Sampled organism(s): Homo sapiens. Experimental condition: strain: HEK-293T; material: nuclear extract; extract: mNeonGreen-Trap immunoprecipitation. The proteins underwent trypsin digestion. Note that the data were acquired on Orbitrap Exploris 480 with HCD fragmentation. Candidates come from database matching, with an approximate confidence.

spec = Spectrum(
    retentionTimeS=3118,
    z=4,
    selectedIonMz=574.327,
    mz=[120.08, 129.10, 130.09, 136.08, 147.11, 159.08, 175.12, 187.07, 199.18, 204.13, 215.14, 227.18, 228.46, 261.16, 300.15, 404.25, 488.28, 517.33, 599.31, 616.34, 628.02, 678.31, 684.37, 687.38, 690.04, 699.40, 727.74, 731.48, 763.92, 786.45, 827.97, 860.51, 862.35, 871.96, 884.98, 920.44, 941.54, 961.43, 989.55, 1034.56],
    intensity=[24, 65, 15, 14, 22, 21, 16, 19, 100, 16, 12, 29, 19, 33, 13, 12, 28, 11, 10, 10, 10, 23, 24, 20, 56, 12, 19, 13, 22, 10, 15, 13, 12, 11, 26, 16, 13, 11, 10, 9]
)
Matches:
- IIGELNKENDRILVAQGGLGGK (very strong)
Mods: none
Formula: C99H172N30O32
Explained intensity: 71%
Cleavages seen: 14 of 21
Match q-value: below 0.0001
Measured neutral mass: 2293.279 Da
Order not fixed by the main ion series: G3-E4, N9-L13, G17-L19
Ion assignments:
129.10	y1-H2O
130.09	y1-NH3
147.11	y1
159.08	int. GE-CO
187.07	int. GE
199.18	a2
204.13	y2
227.18	b2
261.16	y3
300.15	int. IGE
488.28	y6
599.31	y7-NH3
616.34	y7
628.02	y18+++
687.38	y8
690.04	y20+++
699.40	y14++
727.74	y21+++
763.92	y15++
786.45	y9
827.97	y16++
884.98	y17++
941.54	y18++
1034.56	y20++